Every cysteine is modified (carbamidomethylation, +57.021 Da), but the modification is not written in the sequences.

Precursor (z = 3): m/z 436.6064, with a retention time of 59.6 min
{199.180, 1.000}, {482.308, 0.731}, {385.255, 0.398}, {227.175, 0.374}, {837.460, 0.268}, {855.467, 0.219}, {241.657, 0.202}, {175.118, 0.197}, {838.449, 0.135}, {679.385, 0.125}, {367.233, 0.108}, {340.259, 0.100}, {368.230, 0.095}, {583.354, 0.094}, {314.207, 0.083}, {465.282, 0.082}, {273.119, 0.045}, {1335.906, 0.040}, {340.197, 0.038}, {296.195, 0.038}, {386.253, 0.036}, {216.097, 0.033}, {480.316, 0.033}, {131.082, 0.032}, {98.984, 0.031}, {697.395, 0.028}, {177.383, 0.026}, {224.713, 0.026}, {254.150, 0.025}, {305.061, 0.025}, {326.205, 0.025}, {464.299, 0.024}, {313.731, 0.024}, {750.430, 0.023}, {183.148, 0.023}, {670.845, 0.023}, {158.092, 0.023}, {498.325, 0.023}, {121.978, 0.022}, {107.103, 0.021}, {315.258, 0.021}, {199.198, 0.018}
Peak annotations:
mz,ion
158.092,y1-NH3
175.118,y1
199.180,a2
216.097,int. NT
227.175,b2
241.657,y4^2+
273.119,int. SAN
296.195,int. LIS-H2O
314.207,int. LIS
340.197,y6-H2O^2+
340.259,b3
368.230,y3-NH3
385.255,y3
464.299,y4-H2O
465.282,y4-NH3
482.308,y4
583.354,y5
679.385,y6-H2O
697.395,y6
750.430,y7-H2O
837.460,y8-H2O
855.467,y8
Best hit: LILISANTPPLR (confidence 0.99)
Modifications: none; Precursor mass error: +0.1 ppm; Bond coverage: 8 of 11; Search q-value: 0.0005; Protein match: Ribosomal protein eL8/eL30/eS12/Gadd45 domain-containing protein (SMACR_05515, A0A8S8ZXR1); Species: Sordaria macrospora; Order not fixed by the main ion series: S5-A6, P10-L11

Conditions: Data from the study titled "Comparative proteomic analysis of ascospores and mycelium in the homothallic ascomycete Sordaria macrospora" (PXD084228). Sample source (organism): Sordaria macrospora. Recorded for this sample: genotype: wild type; medium: SWG medium. Proteolytic enzyme: trypsin. The mass spectrometer used was Q Exactive HF, with HCD as the fragmentation method.